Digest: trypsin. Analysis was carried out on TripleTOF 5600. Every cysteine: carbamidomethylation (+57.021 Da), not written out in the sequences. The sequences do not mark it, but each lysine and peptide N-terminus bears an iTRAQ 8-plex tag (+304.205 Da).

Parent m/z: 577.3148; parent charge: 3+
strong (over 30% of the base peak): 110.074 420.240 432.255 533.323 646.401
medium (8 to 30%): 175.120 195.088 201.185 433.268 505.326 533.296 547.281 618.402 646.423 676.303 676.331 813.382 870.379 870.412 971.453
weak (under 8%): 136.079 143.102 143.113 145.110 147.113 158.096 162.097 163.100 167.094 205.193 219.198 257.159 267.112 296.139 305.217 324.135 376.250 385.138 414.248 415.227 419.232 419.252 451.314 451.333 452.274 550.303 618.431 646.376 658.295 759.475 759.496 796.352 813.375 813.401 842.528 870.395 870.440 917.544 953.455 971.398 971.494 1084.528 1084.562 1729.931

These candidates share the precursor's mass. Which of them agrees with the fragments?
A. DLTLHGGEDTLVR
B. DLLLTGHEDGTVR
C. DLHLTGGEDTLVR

Final answer: B, DLLLTGHEDGTVR. Matches (b and y ions) = 3 for A, 13 for B and 3 for C.

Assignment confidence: 99%
Ion assignments: 175.120 (y1+); 432.255 (y4+); 547.281 (y5+); 676.331 (y6+); 813.382 (y7+); 870.412 (y8+); 971.453 (y9+); 1084.528 (y10+); 420.240 (b1+); 533.323 (b2+); 646.401 (b3+); 759.496 (b4+); 917.544 (b6+); 257.159 (y2-NH3+); 414.248 (y4-H2O+); 415.227 (y4-NH3+); 796.352 (y7-NH3+); 953.455 (y9-H2O+); 842.528 (b5-H2O+); 505.326 (a2+); 618.402 (a3+); 1729.931 (prec+); 167.094 (internal-GH-CO); 195.088 (internal-GH); 110.074 (immonium H)